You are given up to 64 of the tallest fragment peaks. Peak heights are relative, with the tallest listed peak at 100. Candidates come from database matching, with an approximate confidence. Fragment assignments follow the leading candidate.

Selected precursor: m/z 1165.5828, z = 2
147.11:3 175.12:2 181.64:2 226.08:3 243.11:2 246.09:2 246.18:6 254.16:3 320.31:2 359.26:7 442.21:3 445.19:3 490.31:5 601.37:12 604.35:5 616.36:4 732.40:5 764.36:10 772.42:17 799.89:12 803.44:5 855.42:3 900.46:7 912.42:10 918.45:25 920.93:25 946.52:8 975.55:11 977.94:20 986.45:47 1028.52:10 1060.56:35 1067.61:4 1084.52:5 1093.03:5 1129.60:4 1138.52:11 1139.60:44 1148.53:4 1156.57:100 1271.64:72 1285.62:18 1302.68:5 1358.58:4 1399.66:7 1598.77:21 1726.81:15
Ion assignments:
ion	m/z
b9	1156.57
b16^2+	986.45
b15^2+	920.93
b13	1598.77
b16-NH3^2+	977.94
b10	1285.62
b6	772.42
b14	1726.81
b13^2+	799.89
b8	1028.52
b15-NH3^2+	912.42
b12^2+	764.36
b7	900.46
y3	359.26
b11	1399.66
y2	246.18
y6	732.40
y5	604.35
y7	803.44
y4	490.31
y1	147.11
b14-NH3^2+	855.42
b2	254.16
internal AQNM	445.19
internal NQ	243.11
internal NM	246.09
Peptide: RPLNYQQQQENQAQNMLVK 0.99
PTMs: none | Elemental formula: C98H160N32O32S | Precursor mass error: -3.7 ppm | Intensity explained: 59% | Backbone bonds with an ion: 14 of 18 | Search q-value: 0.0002 | Source protein: Cyclin-dependent kinases regulatory subunit 1 (CKS1, O23249) | Species: Arabidopsis thaliana | Order taken from the database: R1-P2, L3-Q6

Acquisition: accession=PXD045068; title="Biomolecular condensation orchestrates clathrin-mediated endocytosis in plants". The sample under study is from Arabidopsis thaliana. Sample conditions: strain: PSB-D; material: cell suspension culture. Digestion: trypsin. The spectra were recorded on Q Exactive.